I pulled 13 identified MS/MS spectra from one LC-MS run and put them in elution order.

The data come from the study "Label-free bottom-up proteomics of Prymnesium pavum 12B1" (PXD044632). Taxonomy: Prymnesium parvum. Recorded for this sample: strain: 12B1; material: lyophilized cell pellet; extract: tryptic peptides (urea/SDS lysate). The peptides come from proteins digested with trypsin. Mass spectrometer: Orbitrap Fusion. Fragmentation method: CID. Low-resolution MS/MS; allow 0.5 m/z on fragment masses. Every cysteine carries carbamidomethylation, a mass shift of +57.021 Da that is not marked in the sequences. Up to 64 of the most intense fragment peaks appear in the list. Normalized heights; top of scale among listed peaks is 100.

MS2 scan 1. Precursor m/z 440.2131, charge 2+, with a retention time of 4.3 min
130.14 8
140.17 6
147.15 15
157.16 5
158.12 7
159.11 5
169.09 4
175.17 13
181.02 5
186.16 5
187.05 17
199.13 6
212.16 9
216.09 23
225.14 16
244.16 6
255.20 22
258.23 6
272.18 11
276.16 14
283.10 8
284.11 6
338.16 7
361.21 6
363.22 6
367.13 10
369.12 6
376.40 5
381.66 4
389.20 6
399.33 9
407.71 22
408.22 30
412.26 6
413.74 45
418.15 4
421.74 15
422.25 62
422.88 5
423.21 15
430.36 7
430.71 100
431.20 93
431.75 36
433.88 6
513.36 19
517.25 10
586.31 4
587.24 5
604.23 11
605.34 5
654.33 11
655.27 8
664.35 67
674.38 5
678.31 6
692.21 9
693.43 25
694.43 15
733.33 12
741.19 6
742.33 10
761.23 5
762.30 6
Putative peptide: SQM(+15.99)QLEK (prob. 98%)
Modified residues: oxidation on M3; Elemental formula: C35H62N10O14S; Theoretical neutral mass: 878.4168 Da; Share of listed intensity explained: 30%; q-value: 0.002; Protein match: Mitochondrial-processing peptidase subunit beta (AB1Y20_022992, A0AB34JEX8); Position in protein: 83-89
Fragment ions:
- parent-H2O++, 431.20
- y5, 664.35
- b2, 216.09
- y1, 147.15
- y2, 276.16
- b6, 733.33
- b5, 604.23
- y4, 517.25
- y1-NH3, 130.14
- y2-H2O, 258.23
- b2-NH3, 199.13
- b3, 363.22
- y3, 389.20
- b5 isotope, 605.34
- b5-NH3, 587.24
- b5-H2O, 586.31

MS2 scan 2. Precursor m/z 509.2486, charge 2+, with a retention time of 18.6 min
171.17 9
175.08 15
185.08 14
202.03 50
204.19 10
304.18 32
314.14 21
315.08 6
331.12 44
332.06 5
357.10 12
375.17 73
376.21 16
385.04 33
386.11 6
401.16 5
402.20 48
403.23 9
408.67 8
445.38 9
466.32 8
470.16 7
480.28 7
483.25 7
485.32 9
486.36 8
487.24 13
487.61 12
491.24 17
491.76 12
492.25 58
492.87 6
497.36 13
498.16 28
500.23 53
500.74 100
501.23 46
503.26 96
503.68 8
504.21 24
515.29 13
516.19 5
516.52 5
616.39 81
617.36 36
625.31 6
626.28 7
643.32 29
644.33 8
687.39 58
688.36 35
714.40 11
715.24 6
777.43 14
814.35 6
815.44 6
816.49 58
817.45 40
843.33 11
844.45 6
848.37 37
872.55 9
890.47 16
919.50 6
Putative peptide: SNEALQAER (prob. 99%)
Modified residues: none; Elemental formula: C40H68N14O17; Theoretical neutral mass: 1016.4887 Da; Share of listed intensity explained: 62%; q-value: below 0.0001; Protein match: RCC1-like domain-containing protein (AB1Y20_016572, A0AB34IDR3); Position in protein: 299-307
Fragment ions:
- parent-H2O++, 500.74
- y4, 503.26
- y5, 616.39
- y3, 375.17
- y6, 687.39
- y7, 816.49
- b2, 202.03
- b4, 402.20
- b3, 331.12
- y5 isotope, 617.36
- y2, 304.18
- b6, 643.32
- b5-NH3, 498.16
- b3-NH3, 314.14
- y3 isotope, 376.21
- y1, 175.08
- b2-NH3, 185.08
- a5, 487.24
- b5, 515.29
- b8, 843.33
- b7, 714.40
- y4-H2O, 485.32
- b4 isotope, 403.23
- b6 isotope, 644.33
- y7++, 408.67
- b6-NH3, 626.28
- b6-H2O, 625.31
- b7 isotope, 715.24
- b8 isotope, 844.45
- b5 isotope, 516.19

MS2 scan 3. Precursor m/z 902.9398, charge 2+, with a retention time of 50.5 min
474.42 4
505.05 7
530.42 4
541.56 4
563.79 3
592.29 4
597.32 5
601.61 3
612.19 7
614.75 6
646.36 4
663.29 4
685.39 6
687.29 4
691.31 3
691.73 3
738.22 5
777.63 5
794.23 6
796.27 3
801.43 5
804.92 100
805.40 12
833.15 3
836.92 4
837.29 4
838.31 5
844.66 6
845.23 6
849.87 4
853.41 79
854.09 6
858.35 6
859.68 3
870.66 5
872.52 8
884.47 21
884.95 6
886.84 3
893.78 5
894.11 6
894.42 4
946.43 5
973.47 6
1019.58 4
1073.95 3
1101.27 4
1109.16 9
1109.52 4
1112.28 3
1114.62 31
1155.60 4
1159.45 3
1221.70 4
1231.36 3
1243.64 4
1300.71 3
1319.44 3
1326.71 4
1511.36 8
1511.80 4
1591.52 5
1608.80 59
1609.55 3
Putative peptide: VPPPNGEPANGEEAALSR (prob. 99%)
Modified residues: none; Elemental formula: C76H121N23O28; Theoretical neutral mass: 1803.8751 Da; Share of listed intensity explained: 54%; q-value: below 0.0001; Protein match: UDP-galactopyranose mutase C-terminal domain-containing protein (AB1Y20_004408, A0AB34IYR0); Position in protein: 191-208
Fragment ions:
- y16++, 804.92
- y17++, 853.41
- y16, 1608.80
- y11, 1114.62
- b10, 973.47
- y9, 946.43
- y15, 1511.80
- y6, 646.36
- a7, 663.29
- y12, 1243.64
- b7, 691.31
- b12, 1159.45
- y13, 1300.71

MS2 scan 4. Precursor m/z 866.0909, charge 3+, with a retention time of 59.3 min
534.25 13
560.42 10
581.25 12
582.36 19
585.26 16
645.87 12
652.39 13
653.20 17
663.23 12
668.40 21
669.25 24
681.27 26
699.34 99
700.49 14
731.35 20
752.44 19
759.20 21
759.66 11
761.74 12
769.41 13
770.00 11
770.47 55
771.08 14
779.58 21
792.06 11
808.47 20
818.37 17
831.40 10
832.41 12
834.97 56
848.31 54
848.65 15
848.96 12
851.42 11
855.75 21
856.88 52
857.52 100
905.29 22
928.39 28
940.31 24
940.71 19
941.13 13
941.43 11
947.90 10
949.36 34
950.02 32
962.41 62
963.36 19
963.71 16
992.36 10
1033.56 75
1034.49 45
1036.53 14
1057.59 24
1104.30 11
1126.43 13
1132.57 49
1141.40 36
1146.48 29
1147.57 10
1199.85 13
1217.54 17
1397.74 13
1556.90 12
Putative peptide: RVDSAAQSELPQDTGLASAPNQANR (prob. 90%)
Modified residues: none; Elemental formula: C105H174N36O41; Theoretical neutral mass: 2595.2637 Da; Share of listed intensity explained: 32%; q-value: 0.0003; Protein match: CUB domain-containing protein (AB1Y20_003792, A0AB34J7A8); Position in protein: 2687-2711
Fragment ions:
- y8, 857.52
- y6 or b13++, 699.34
- b16++, 834.97
- y7, 770.47
- b19++, 949.36
- y9, 928.39
- b10, 1057.59
- y7-H2O, 752.44
- b19-H2O++, 940.71
- b6-H2O, 582.36
- y5-NH3, 585.26
- y12, 1199.85
- b13, 1397.74

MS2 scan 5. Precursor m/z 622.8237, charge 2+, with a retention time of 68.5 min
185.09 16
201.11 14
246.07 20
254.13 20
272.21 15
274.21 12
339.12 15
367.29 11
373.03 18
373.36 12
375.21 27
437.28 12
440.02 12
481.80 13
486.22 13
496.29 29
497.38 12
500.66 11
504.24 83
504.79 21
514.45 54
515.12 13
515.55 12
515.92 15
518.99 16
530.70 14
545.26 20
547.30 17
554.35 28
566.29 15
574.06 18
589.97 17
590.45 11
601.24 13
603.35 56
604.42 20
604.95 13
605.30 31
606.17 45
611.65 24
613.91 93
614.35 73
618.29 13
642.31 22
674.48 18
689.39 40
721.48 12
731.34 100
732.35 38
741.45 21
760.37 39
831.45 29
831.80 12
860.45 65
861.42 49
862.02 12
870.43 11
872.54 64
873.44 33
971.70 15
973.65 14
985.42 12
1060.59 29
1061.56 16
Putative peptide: LASLEGAVEEAR (prob. 99%)
Modified residues: none; Elemental formula: C52H89N15O20; Theoretical neutral mass: 1243.6408 Da; Share of listed intensity explained: 49%; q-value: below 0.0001; Protein match: Uncharacterized protein (AB1Y20_010412, A0AB34IP73); Position in protein: 269-280
Fragment ions:
- y7, 731.34
- parent-H2O++, 613.91
- y4, 504.24
- y8, 860.45
- y5, 603.35
- b5, 514.45
- y7 isotope, 732.35
- y10, 1060.59
- b5-H2O, 496.29
- y3, 375.21
- b7, 642.31
- b8, 741.45
- b3-H2O, 254.13
- y5 isotope, 604.42
- y2, 246.07
- y6, 674.48
- y10 isotope, 1061.56
- b2, 185.09
- b3, 272.21
- y11++, 566.29
- y9, 973.65
- y4-H2O, 486.22
- b5-H2O isotope, 497.38
- b9, 870.43
- b4-H2O, 367.29

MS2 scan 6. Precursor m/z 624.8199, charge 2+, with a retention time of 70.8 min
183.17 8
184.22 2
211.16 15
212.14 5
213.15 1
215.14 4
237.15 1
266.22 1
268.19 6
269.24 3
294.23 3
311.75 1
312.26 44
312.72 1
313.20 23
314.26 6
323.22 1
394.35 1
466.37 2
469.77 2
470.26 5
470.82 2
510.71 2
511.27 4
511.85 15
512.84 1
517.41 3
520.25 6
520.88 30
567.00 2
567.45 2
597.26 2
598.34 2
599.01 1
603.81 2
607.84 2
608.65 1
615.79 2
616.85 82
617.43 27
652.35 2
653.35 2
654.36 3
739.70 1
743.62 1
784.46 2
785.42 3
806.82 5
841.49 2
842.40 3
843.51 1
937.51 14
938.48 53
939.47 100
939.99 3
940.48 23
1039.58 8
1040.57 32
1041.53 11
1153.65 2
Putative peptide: PLTPGMSTAAFR (prob. 90%)
Modified residues: none; Elemental formula: C55H89N15O16S; Theoretical neutral mass: 1247.6332 Da; Share of listed intensity explained: 15%; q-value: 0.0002; Protein match: Uncharacterized protein (AB1Y20_017598, A0AB34JKP4); Position in protein: 2-13
Fragment ions:
- b3, 312.26
- b2, 211.16
- y9, 937.51
- a2, 183.17
- b3-H2O, 294.23
- b8, 785.42
- y11-H2O++, 567.45

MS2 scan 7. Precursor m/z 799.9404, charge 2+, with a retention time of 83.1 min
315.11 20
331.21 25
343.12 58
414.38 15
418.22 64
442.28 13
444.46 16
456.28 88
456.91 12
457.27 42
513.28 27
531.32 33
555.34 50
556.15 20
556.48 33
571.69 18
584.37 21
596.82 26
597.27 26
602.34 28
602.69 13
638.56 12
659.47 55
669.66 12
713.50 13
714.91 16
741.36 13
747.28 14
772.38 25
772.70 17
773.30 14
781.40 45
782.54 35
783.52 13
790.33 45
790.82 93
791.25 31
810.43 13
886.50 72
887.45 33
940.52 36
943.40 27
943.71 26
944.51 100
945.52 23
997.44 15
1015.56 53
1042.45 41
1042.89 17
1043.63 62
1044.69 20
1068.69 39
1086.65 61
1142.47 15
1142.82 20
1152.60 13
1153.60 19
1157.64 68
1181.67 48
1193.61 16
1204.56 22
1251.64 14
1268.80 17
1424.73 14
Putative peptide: VATGIAAENLGAISGVR (prob. 99%)
Modified residues: none; Elemental formula: C68H119N21O23; Theoretical neutral mass: 1597.8788 Da; Share of listed intensity explained: 44%; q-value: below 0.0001; Protein match: Alpha,alpha-trehalose-phosphate synthase (UDP-forming) (AB1Y20_007584, A0AB34IVF4); Position in protein: 1011-1027
Fragment ions:
- parent-H2O++, 790.82
- y9, 886.50
- y12, 1157.64
- y4, 418.22
- y11, 1086.65
- y7, 659.47
- y10, 1015.56
- b13, 1181.67
- b12, 1068.69
- b10, 940.52
- y9 isotope, 887.45
- y5, 531.32
- y6, 602.34
- b6, 513.28
- y3, 331.21
- y8, 772.38
- b7, 584.37
- b14, 1268.80
- y15++, 714.91
- b16, 1424.73
- b14-NH3, 1251.64
- b8, 713.50
- b5, 442.28
- b9-NH3, 810.43

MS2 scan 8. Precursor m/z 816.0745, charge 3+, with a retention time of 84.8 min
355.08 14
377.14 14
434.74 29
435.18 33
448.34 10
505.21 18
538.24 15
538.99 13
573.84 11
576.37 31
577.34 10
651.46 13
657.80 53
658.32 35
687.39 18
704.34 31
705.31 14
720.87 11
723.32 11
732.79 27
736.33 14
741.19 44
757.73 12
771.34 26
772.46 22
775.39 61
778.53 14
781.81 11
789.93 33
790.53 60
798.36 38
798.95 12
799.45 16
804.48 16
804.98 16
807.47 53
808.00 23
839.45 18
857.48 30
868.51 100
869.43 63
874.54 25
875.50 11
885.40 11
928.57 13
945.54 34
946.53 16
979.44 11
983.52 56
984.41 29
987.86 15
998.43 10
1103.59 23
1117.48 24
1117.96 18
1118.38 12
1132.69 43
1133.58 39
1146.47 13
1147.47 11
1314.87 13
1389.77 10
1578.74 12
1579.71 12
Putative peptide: KGGSYIVLQADPAYDPPLEEQR (prob. 90%)
Modified residues: none; Elemental formula: C109H168N28O36; Theoretical neutral mass: 2445.2176 Da; Share of listed intensity explained: 39%; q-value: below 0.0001; Protein match: MGS-like domain-containing protein (AB1Y20_021362, A0AB34JLV3); Position in protein: 358-379
Fragment ions:
- y7, 868.51
- y7 isotope, 869.43
- y8, 983.52
- y11++, 657.80
- b11, 1132.69
- b11 isotope, 1133.58
- b15++, 789.93
- y8 isotope, 984.41
- y7++, 434.74
- b14++, 732.79
- y6, 771.34
- b7-H2O, 687.39
- y9, 1146.47
- b9-H2O, 928.57
- y11, 1314.87
- b15, 1578.74
- b15 isotope, 1579.71
- y9++, 573.84
- y9 isotope, 1147.47

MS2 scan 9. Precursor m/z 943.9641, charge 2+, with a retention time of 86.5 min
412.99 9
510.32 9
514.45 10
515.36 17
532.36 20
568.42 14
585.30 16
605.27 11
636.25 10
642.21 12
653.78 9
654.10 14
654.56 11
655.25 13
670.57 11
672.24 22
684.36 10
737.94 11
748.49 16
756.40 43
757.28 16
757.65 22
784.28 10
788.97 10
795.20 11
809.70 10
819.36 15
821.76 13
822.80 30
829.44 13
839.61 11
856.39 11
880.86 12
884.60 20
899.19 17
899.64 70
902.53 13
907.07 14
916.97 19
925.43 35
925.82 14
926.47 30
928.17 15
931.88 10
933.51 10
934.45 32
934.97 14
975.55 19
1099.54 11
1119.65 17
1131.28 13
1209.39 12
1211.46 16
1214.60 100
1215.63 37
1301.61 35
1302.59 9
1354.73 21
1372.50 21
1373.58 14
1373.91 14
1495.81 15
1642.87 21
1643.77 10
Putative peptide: GATMATHWFQPLGSAGVR (prob. 85%); GALGSQASPAAWEDSITPK via the M+1 peak (prob. 5%)
Another sequence also explains some of the peaks.
Modified residues: none; Elemental formula: C84H127N25O23S; Theoretical neutral mass: 1885.9257 Da; Share of listed intensity explained: 16%; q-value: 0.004; Protein match: GS catalytic domain-containing protein (AB1Y20_016737, A0AB34IBY2); Position in protein: 115-132
Fragment ions (best match):
- y8, 756.40
- y12, 1354.73
- y9, 884.60
- b6-H2O, 515.36
- y8 isotope, 757.28
- b11-NH3, 1211.46
- parent-H2O++, 934.97
- y15++, 829.44
- a7 or y7-NH3, 642.21
- b8, 856.39

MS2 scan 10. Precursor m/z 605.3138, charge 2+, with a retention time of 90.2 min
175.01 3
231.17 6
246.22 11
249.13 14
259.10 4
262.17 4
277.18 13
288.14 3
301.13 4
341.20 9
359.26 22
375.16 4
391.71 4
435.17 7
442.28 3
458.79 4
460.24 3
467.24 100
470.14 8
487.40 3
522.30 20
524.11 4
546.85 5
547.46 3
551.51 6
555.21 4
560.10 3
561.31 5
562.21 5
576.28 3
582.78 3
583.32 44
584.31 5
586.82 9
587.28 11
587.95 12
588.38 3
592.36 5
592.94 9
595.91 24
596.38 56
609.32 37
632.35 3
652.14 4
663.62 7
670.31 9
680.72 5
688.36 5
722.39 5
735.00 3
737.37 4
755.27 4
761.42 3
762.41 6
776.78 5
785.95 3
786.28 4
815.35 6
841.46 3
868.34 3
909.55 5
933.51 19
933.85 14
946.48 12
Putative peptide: EFPNLSYIAR (prob. 99%)
Modified residues: none; Elemental formula: C56H84N14O16; Theoretical neutral mass: 1208.6190 Da; Share of listed intensity explained: 62%; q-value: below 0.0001; Protein match: Peptidyl-prolyl cis-trans isomerase (AB1Y20_011971, A0AB34IMU9); Position in protein: 163-172
Fragment ions:
- y8++, 467.24
- parent-H2O++, 596.38
- b5-H2O, 583.32
- y5, 609.32
- y3, 359.26
- y4, 522.30
- y8, 933.51
- a2, 249.13
- b2, 277.18
- b8-H2O, 946.48
- y2, 246.22
- y3-H2O, 341.20
- b6-H2O, 670.31
- b4-H2O, 470.14
- b6, 688.36
- y6, 722.39
- y5-NH3, 592.36
- b2-H2O, 259.10
- a4, 460.24

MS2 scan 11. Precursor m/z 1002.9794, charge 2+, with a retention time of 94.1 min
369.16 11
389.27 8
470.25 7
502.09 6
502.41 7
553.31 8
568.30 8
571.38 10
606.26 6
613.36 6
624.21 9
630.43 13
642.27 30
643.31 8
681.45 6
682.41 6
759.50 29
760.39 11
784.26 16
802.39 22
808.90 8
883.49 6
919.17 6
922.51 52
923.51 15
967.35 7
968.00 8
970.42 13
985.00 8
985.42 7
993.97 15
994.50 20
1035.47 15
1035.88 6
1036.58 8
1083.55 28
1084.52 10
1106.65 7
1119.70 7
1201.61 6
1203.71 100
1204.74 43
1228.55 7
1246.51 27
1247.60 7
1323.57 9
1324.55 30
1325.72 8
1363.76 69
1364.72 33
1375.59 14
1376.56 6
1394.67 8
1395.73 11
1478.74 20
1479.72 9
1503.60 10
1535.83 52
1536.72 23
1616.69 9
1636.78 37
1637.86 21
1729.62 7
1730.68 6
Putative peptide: APAETGDCPALYEQLLEK (prob. 99%)
Modified residues: only the fixed ones; Elemental formula: C87H137N21O31S; Theoretical neutral mass: 2003.9510 Da; Share of listed intensity explained: 80%; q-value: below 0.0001; Protein match: Centrosomal protein of 162 kDa (AB1Y20_020749, A0AB34JYA7); Position in protein: 409-426
Fragment ions:
- y10, 1203.71
- y11, 1363.76
- y13, 1535.83
- y7, 922.51
- y10 isotope, 1204.74
- y14, 1636.78
- y11 isotope, 1364.72
- b7, 642.27
- y6, 759.50
- b11, 1083.55
- b12, 1246.51
- y13 isotope, 1536.72
- b8, 802.39
- y14 isotope, 1637.86
- y12, 1478.74
- b8-H2O, 784.26
- y8, 1035.47
- y7 isotope, 923.51
- parent-H2O++, 993.97
- b13, 1375.59
- b10, 970.42
- y5, 630.43
- y6 isotope, 760.39
- b4, 369.16
- b11 isotope, 1084.52
- b14, 1503.60
- y12 isotope, 1479.72
- b7-H2O, 624.21
- b15, 1616.69
- b7 isotope, 643.31
- y3, 389.27
- b12 isotope, 1247.60
- y17++, 967.35
- y4, 502.41
- b12-H2O, 1228.55
- y9, 1106.65
- b5, 470.25
- b13 isotope, 1376.56
- y5-NH3, 613.36
- y16++, 919.17
- y15++, 883.49

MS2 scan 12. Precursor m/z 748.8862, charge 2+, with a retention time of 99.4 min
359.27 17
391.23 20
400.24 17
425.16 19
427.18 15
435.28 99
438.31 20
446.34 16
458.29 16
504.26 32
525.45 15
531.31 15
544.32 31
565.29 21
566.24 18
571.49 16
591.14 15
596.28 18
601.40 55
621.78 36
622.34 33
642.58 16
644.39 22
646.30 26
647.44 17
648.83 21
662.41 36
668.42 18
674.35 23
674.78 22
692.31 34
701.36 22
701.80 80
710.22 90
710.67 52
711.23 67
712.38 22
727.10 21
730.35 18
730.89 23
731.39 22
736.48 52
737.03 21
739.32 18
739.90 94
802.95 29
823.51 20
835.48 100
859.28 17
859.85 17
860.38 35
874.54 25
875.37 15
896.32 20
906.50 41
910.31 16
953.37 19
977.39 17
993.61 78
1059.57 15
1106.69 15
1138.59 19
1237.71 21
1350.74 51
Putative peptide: GFDALSASFGGQVLK (prob. 99%)
Modified residues: none; Elemental formula: C68H105N17O21; Theoretical neutral mass: 1495.7671 Da; Share of listed intensity explained: 35%; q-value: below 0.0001; Protein match: Non-specific serine/threonine protein kinase (AB1Y20_000775, A0AB34K5W0); Position in protein: 454-468
Fragment ions:
- y8, 835.48
- parent-H2O++, 739.90
- y10, 993.61
- y6, 601.40
- b14, 1350.74
- y9, 906.50
- b7, 662.41
- b5, 504.26
- y5, 544.32
- b7-H2O, 644.39
- b8-H2O or y7-NH3, 731.39
- b13, 1237.71
- b9, 896.32
- b4, 391.23
- b12, 1138.59
- b10, 953.37
- y3, 359.27
- y11, 1106.69

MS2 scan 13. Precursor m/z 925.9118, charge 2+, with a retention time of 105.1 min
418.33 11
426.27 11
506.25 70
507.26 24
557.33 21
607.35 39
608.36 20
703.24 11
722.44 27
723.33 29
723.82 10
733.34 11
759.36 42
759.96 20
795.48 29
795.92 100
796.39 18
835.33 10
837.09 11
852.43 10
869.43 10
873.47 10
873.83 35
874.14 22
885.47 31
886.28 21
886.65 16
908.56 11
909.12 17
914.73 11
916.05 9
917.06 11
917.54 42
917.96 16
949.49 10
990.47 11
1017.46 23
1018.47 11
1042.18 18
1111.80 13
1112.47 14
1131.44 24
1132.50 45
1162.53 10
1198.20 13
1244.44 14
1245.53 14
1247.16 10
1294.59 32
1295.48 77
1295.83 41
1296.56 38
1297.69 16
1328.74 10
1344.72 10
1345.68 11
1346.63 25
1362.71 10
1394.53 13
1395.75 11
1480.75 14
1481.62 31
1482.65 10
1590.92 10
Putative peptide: IDAASVYDMYDTPFSR (prob. 99%)
Modified residues: none; Elemental formula: C82H119N19O28S; Theoretical neutral mass: 1849.8193 Da; Share of listed intensity explained: 28%; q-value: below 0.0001; Protein match: Heterokaryon incompatibility domain-containing protein (AB1Y20_018942, A0AB34JPV5); Position in protein: 383-398
Fragment ions:
- y4, 506.25
- y5, 607.35
- y10, 1294.59
- y7, 885.47
- y6, 722.44
- y4 isotope, 507.26
- y9, 1131.44
- y7 isotope, 886.28
- b6, 557.33
- y5 isotope, 608.36
- b11, 1244.44
- y12, 1480.75
- b12, 1345.68
- parent-H2O++, 917.06
- y15++, 869.43
- b8, 835.33